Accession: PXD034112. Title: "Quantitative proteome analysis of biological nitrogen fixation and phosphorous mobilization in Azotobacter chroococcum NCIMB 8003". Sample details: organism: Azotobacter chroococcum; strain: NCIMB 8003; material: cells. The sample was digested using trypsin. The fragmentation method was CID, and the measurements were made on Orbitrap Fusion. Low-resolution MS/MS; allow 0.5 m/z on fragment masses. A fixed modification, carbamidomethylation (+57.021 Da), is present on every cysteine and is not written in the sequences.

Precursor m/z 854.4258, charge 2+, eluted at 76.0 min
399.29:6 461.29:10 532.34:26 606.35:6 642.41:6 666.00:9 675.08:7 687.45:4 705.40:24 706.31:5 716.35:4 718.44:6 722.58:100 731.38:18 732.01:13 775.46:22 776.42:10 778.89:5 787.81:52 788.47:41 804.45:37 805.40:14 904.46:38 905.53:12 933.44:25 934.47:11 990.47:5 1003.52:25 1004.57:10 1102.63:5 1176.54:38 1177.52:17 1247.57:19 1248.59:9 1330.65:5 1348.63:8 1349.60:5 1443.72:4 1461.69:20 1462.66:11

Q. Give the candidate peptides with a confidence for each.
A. AQYGADVVEGWATLLD
Chance of being right: 0.99

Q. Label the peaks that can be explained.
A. 461.29 = y4 | 532.34 = y5 | 606.35 = b6 | 687.45 = b7-H2O | 705.40 = b7 | 706.31 = b7 iso1 | 718.44 = y6 | 775.46 = y7 | 776.42 = y7 iso1 | 804.45 = b8 | 805.40 = b8 iso1 | 904.46 = y8 | 905.53 = y8 iso1 | 933.44 = b9 | 934.47 = b9 iso1 | 990.47 = b10 | 1003.52 = y9 | 1004.57 = y9 iso1 | 1102.63 = y10 | 1176.54 = b11 | 1177.52 = b11 iso1 | 1247.57 = b12 | 1248.59 = b12 iso1 | 1330.65 = b13-H2O | 1348.63 = b13 | 1349.60 = b13 iso1 | 1443.72 = b14-H2O | 1461.69 = b14 | 1462.66 = b14 iso1

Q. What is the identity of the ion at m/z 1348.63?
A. The ion b13 accounts for m/z 1348.63: the first 13 residues (AQYGADVVEGWAT), charge 1+.

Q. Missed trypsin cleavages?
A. No missed sites.

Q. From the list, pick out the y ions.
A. y4, y5, y6, y7, y8, y9 and y10.